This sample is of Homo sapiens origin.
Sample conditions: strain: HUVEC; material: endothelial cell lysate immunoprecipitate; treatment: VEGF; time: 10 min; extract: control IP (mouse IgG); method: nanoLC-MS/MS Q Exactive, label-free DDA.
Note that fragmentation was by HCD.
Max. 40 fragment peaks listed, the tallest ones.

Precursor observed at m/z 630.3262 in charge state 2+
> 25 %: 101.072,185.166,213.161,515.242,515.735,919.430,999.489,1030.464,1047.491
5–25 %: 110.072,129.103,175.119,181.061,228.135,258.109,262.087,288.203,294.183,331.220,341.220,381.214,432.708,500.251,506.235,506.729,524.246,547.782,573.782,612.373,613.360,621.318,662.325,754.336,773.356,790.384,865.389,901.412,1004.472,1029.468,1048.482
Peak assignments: y2 at 294.183; y3 at 381.214; y6 at 662.325; y7 at 790.384; y8 at 919.430; y9 at 1047.491; y9++ at 524.246; y10++ at 573.782; b2 at 213.161; b3 at 341.220; b10++ at 547.782; y7-NH3 at 773.356; y8-H2O at 901.412; y9-H2O at 1029.468; y9-NH3 at 1030.464; y9-H2O++ at 515.242; y9-NH3++ at 515.735; a2 at 185.166; precursor-H2O++ at 621.318; internal-VQ at 228.135; internal-QE at 258.109; Q immonium at 101.072; H immonium at 110.072
Ranked matches:
1) LVQEQGSHSKF 0.99
Modifications: none
Calculated mass: 1258.6306 Da
Mass error: +5.7 ppm
Intensity explained: 72%
From protein: Myosin-10 (MYH10, P35580)
Position in protein: 553-563
Organism: Homo sapiens